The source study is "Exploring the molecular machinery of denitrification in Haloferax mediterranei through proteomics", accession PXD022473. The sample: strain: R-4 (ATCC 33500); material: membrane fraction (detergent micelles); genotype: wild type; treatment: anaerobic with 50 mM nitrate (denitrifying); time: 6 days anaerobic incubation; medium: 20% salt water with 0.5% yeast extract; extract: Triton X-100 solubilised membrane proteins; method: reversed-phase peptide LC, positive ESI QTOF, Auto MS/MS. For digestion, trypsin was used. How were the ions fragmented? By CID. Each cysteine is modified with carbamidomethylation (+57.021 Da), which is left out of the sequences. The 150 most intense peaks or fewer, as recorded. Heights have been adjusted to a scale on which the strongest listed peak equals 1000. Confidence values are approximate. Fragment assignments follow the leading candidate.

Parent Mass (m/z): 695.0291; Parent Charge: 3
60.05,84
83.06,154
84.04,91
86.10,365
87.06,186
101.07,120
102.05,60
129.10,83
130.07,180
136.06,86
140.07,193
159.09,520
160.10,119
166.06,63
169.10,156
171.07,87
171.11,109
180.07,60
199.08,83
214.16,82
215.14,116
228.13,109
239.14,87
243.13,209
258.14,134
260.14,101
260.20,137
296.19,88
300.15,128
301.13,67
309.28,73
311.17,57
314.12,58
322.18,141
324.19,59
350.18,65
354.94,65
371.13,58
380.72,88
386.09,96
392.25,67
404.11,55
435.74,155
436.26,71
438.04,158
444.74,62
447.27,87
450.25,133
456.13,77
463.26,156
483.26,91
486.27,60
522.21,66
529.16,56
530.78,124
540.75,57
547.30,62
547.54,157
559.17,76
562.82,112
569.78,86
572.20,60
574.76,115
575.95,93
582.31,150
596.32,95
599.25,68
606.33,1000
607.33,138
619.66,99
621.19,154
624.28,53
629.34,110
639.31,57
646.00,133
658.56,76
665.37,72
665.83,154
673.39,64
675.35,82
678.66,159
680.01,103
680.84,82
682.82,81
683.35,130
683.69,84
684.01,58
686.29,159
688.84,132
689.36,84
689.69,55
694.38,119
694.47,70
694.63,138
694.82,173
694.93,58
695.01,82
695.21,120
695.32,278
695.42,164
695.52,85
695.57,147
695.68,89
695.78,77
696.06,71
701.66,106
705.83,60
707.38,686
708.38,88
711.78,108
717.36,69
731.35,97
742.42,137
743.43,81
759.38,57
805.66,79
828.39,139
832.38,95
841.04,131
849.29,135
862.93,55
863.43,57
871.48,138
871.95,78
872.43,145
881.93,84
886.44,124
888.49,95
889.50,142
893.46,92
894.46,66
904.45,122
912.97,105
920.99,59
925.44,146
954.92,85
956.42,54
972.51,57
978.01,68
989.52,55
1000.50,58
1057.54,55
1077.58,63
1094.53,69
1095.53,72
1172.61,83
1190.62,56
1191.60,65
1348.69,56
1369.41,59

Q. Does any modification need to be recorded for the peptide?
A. Nope.

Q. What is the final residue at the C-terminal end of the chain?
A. Arginine (R).

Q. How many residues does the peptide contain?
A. 18 residues.

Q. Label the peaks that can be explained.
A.
mz,ion
606.33,y5
707.38,y6
159.09,W immonium
86.10,L/I immonium
243.13,b2
87.06,N immonium
435.74,b8-H2O^2
872.43,b16-H2O^2
322.18,y2
607.33,y5 isotope
871.48,b8-NH3
742.42,b7-H2O
450.25,y3
688.84,b12^2
101.07,Q immonium
215.14,a2
629.34,b6-H2O
888.49,b8
893.46,y7
708.38,y6 isotope
380.72,b7^2
447.27,int LVPH
689.36,prec-NH3^3
1172.61,b11-H2O
1095.53,y9 isotope
1094.53,y9
894.46,y7 isotope
547.30,int PHALQ
444.74,b8^2
486.27,b9-H2O^2
102.05,a1
324.19,b3-H2O
972.51,b9-NH3
759.38,b14-NH3^2
1190.62,b11
989.52,b9
862.93,y15-NH3^2

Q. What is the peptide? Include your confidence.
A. ELVPHALQTSNWTGVQFR [99%]

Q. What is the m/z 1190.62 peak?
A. The ion observed at m/z 1190.62 is b11. It represents the first 11 residues (ELVPHALQTSN), charge 1+.

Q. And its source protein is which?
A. Serine protease (HFX_6076, I3RAE3), residues 481 to 498 (other genes whose proteins hold it: 1).

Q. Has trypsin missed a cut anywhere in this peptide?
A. The peptide contains none.